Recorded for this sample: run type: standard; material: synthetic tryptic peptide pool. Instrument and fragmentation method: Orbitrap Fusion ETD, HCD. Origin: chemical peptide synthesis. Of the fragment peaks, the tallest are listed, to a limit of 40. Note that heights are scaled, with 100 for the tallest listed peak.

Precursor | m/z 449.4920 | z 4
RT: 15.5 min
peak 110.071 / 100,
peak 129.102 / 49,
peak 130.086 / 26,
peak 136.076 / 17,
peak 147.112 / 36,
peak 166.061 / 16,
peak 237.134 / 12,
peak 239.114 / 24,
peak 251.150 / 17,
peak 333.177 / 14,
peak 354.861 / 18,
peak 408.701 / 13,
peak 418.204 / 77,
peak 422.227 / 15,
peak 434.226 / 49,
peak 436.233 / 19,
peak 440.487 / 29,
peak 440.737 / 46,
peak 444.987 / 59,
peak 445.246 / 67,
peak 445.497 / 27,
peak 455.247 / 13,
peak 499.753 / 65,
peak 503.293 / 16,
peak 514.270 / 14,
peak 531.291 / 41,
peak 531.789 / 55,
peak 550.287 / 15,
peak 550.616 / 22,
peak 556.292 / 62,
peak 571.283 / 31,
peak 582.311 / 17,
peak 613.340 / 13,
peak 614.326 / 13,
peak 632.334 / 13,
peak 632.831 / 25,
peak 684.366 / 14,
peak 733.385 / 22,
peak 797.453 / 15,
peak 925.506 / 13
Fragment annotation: 147.11 [y1], 333.18 [y3], 434.23 [y4], 571.28 [y5], 684.37 [y6], 797.45 [y7], 925.51 [y8], 531.79 [y9^2+], 354.86 [y9^3+], 582.31 [y10^2+], 632.83 [y11^2+], 422.23 [y11^3+], 418.20 [b4], 531.29 [b5], 632.33 [b6], 733.39 [b7], 499.75 [b9^2+], 556.29 [b10^2+], 550.29 [b15^3+], 129.10 [y1-H2O], 130.09 [y1-NH3], 514.27 [b5-NH3], 614.33 [b6-H2O], 503.29 [a5], 444.99 [parent-H2O^4+], 239.11 [int(TH)], 251.15 [int(IH)], 110.07 [H immonium], 445.25 [parent-H2O^4+ 13C], 445.50 [parent-H2O^4+ 13C2], 550.62 [b15^3+ 13C]
Peptide: RSSSLTTHQIIHTGEK, secure
Modified residues: none
Calculated monoisotopic mass: 1793.9384 Da
Precursor mass error: +0.3 ppm
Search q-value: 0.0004
Observed mass: 1793.939 Da